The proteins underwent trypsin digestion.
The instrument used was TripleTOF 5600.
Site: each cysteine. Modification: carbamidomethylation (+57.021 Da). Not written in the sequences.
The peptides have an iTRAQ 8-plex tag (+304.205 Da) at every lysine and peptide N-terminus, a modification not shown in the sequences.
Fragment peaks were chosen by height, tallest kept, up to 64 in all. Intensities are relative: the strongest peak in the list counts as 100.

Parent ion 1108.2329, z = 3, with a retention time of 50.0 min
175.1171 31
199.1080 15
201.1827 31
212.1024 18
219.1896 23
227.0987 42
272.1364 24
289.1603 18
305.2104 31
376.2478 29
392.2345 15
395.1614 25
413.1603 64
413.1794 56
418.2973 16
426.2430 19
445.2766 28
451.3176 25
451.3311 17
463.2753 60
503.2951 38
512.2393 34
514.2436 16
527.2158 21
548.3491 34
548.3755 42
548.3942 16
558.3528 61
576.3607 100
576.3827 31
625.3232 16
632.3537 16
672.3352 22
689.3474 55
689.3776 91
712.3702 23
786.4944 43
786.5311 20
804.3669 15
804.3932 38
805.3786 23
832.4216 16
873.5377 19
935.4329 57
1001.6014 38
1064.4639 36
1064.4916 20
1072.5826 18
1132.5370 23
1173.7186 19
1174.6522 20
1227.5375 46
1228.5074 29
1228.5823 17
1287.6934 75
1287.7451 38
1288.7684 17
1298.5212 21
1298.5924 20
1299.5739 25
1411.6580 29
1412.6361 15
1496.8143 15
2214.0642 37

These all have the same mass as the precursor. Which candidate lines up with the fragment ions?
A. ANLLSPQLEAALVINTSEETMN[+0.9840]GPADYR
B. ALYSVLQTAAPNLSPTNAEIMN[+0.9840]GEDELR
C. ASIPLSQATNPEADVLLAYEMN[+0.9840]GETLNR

C; ASIPLSQATNPEADVLLAYEMN[+0.9840]GETLNR. The b and y ions that match come to 2 for A, 2 for B and 17 for C.

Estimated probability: 99%
Ions assigned:
| m/z | ion |
|---|---|
| 175.1171 | y1 |
| 212.1024 | internal NP |
| 272.1364 | y2-17 |
| 289.1603 | y2 |
| 376.2478 | b1 |
| 445.2766 | b2-18 |
| 463.2753 | b2 |
| 503.2951 | y4 |
| 512.2393 | internal PEADV |
| 548.3755 | a3 |
| 558.3528 | b3-18 |
| 576.3607 | b3 |
| 625.3232 | internal PEADVL |
| 672.3352 | y6-17 |
| 689.3474 | y6 |
| 786.4944 | b5 |
| 804.3932 | y7 |
| 873.5377 | b6 |
| 935.4329 | y8 |
| 1001.6014 | b7 |
| 1064.4639 | y9 |
| 1227.5375 | y10 |
| 1287.7451 | b10 |
| 1298.5924 | y11 |
| 1411.6580 | y12 |
| 1496.8143 | b12-17 |